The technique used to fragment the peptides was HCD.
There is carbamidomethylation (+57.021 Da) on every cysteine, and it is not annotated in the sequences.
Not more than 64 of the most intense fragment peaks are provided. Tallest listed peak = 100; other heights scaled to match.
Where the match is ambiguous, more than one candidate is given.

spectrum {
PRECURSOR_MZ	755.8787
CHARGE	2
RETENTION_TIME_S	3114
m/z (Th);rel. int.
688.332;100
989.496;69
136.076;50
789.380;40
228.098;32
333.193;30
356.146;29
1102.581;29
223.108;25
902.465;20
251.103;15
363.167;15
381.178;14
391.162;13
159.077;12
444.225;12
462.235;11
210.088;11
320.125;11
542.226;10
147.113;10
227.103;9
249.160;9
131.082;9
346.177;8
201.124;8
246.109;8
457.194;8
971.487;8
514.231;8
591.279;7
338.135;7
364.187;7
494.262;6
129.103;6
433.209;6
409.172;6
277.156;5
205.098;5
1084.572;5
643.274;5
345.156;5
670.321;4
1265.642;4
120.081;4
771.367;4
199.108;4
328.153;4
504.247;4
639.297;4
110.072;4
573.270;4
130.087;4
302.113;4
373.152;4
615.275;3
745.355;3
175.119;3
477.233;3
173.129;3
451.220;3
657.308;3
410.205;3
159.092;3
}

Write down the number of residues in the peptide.
The peptide is 13 residues long.

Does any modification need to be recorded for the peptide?
Yes; deamidation on Q11.

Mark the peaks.
m/z 129.103: y(1)-H2O
m/z 130.087: y(1)-NH3
m/z 131.082: a(2)
m/z 136.076: immonium Y
m/z 147.113: y(1)
m/z 159.077: b(2)
m/z 159.092: immonium W
m/z 173.129: internal-LS-CO
m/z 199.108: internal-TP
m/z 201.124: internal-LS
m/z 223.108: internal-SY-CO
m/z 227.103: internal-PE
m/z 228.098: b(3)-H2O
m/z 246.109: b(3)
m/z 249.160: internal-YL-CO
m/z 251.103: internal-SY
m/z 277.156: internal-YL
m/z 320.125: internal-SSY-H2O
m/z 328.153: internal-TPE
m/z 333.193: y(2)
m/z 338.135: internal-SSY
m/z 346.177: internal-SYL-H2O
m/z 356.146: internal-PEQ(deam)
m/z 364.187: internal-SYL
m/z 381.178: a(4)
m/z 391.162: b(4)-H2O
m/z 409.172: b(4)
m/z 444.225: y(3)-H2O
m/z 451.220: internal-SSYL
m/z 457.194: internal-TPEQ(deam)
m/z 462.235: y(3)
m/z 504.247: b(5)-H2O
m/z 542.226: internal-PEQ(deam)W
m/z 573.270: y(4)-H2O
m/z 591.279: y(4)
m/z 670.321: y(5)-H2O
m/z 688.332: y(5)
m/z 771.367: y(6)-H2O
m/z 789.380: y(6)
m/z 902.465: y(7)
m/z 971.487: y(8)-H2O
m/z 989.496: y(8)
m/z 1084.572: y(9)-H2O
m/z 1102.581: y(9)
m/z 1265.642: y(10)

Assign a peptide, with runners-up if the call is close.
ASSYLSLTPEQ(deam)WK (prob. 99%)

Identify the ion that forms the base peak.
The ion y(5) accounts for m/z 688.332: the last 5 residues (PEQWK), charge 1+.

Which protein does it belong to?
Immunoglobulin lambda-1 light chain (P0DOX8), residues 178 to 190 (shared; other genes: 6).